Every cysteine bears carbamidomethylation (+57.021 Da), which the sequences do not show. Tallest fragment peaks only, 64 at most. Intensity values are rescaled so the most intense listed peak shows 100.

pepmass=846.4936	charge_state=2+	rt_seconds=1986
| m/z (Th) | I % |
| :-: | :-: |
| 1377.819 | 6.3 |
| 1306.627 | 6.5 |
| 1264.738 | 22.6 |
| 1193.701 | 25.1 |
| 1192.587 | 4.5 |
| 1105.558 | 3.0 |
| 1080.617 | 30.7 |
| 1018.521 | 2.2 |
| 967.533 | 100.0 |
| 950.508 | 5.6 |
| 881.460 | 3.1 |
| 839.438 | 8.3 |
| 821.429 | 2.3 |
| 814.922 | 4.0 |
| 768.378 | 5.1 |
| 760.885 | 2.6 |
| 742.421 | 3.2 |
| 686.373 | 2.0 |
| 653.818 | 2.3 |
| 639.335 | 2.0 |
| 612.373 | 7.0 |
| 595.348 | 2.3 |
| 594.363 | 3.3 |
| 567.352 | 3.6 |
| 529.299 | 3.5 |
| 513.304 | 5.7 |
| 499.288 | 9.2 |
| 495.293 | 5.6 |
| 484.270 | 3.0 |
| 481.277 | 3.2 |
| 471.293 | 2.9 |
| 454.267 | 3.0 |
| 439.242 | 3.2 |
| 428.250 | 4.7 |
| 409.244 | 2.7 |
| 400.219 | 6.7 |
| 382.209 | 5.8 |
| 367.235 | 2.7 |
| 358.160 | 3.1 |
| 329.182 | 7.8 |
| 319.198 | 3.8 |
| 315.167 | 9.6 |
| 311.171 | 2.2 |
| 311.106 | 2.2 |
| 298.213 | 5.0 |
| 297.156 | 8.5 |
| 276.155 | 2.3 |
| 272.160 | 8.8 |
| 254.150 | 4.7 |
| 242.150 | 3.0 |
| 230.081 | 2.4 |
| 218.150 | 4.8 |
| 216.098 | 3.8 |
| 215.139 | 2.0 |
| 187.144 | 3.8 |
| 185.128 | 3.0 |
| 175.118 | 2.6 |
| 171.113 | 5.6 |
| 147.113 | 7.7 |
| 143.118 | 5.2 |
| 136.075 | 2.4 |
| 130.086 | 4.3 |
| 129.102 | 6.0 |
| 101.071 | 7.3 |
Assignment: VSQLALLPQGRPE[+14.0157]AAK
Probability correct: 85%
Molecular formula: C75H130N22O22
Cleavages seen: 9 of 15
Peak annotations: {"101.071": "Imm-Q", "129.102": "y1-H2O", "130.086": "y1-NH3", "147.113": "y1", "185.128": "internal-LA", "216.098": "internal-SQ", "218.150": "y2", "242.150": "internal-QL", "272.160": "y3-NH3", "297.156": "b3-H2O", "298.213": "internal-LAL", "311.171": "internal-SQL-H2O", "315.167": "b3", "329.182": "internal-SQL", "400.219": "internal-SQLA", "428.250": "b4", "439.242": "internal-PQGR", "471.293": "a5", "481.277": "b5-H2O", "484.270": "y9++", "499.288": "b5", "529.299": "y5", "594.363": "b6-H2O", "595.348": "b6-NH3", "612.373": "b6", "742.421": "y7", "950.508": "y9-NH3", "967.533": "y9", "1080.617": "y10", "1193.701": "y11", "1264.738": "y12", "1377.819": "y13"}

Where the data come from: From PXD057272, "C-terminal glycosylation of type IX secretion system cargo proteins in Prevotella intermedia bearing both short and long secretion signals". Material from Prevotella intermedia ATCC 25611 = DSM 20706 was analysed. The sample: strain: ATCC 25611; medium: brain-heart infusion and tryptic soy broth with hemin, vitamin K and cysteine; time: 24 h growth. Protein cleavage by trypsin. Instrument for these spectra: Orbitrap Fusion Lumos.